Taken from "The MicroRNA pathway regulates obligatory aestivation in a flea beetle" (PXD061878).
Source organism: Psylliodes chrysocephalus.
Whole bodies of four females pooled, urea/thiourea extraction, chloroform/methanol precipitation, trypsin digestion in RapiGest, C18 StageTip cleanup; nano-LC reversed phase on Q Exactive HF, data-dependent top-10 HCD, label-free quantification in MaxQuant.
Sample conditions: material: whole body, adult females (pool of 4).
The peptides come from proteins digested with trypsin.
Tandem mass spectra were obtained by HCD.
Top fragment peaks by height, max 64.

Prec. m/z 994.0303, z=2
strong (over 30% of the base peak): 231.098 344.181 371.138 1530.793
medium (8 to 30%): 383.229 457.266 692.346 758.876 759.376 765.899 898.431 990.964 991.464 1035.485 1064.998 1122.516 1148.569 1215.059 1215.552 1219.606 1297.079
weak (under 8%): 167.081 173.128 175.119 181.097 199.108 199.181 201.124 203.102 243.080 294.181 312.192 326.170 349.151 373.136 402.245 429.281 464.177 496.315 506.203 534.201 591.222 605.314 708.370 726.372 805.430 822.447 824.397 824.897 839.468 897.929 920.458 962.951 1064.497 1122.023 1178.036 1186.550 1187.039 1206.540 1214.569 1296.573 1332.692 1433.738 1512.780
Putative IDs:
#1 TELLPTLAIDDISSELEK: 99%
Modified residues: none | Molecular formula: C87H147N19O33 | Monoisotopic mass: 1986.0409 Da | Backbone bonds with an ion: 12 of 17 | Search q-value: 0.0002 | Protein match: Presequence protease, mitochondrial (PSYICH_LOCUS6277, A0A9P0CNM9) | Protein positions: 557-574 | Precursor neutral mass: 1986.046 Da | Order not fixed by the main ion series: T1-E2, S14-K18
Annotation: 344.181 b3, 231.098 b2, 1530.793 y14, 1219.606 y11, 765.899 y14++, 1035.485 y9, 1148.569 y10, 457.266 b4, 692.346 y6, 383.229 PTLA internal, 203.102 a2, 1332.692 y12, 920.458 y8, 805.430 y7, 294.181 LPT-H2O internal, 199.108 PT internal, 312.192 LPT internal, 1433.738 y13, 496.315 PTLAI internal, 201.124 IS internal, 173.128 IS-CO internal, 605.314 y5, 1512.780 y14-H2O, 326.170 b3-H2O, 181.097 PT-H2O internal, 822.447 y15++, 708.370 y13-H2O++